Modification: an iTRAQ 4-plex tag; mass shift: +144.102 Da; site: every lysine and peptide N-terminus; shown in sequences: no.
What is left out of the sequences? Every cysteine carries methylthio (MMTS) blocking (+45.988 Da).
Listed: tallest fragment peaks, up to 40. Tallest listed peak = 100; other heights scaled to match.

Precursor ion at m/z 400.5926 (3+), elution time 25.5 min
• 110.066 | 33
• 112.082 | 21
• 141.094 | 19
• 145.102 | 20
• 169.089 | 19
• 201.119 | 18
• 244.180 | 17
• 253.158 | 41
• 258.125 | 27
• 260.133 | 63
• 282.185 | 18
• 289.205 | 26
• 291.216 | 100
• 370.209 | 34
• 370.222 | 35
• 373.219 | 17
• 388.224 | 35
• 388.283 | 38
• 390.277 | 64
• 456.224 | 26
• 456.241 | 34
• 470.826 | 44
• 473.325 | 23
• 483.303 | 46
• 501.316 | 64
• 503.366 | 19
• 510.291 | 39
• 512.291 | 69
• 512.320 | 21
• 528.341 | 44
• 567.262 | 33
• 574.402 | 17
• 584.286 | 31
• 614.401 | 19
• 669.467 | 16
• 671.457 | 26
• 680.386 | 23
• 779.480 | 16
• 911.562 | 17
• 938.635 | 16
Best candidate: DLRPALVK
Estimated confidence: almost certain, 99%
Could also be: -
Molecular formula: C49[13C]6H98N14[15N]2O13; Monoisotopic mass: 1198.7641 Da; Precursor mass error: -6.8 ppm; Bond coverage: 7 of 7; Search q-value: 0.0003
Assignments: 291.216: y1 +K | 390.277: y2 +V | 503.366: y3 +L | 574.402: y4 +A | 671.457: y5 +P | 470.826: y7^2 +LR | 260.133: b1 +D | 373.219: b2 +L | 512.291: b3-NH3 | 680.386: b5-NH3

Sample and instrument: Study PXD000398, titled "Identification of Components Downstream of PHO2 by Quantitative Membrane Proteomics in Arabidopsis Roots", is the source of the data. organism=Arabidopsis thaliana. Sample details: material: root; fraction: SCX fraction 48. enzyme=trypsin. Measured on TripleTOF 5600.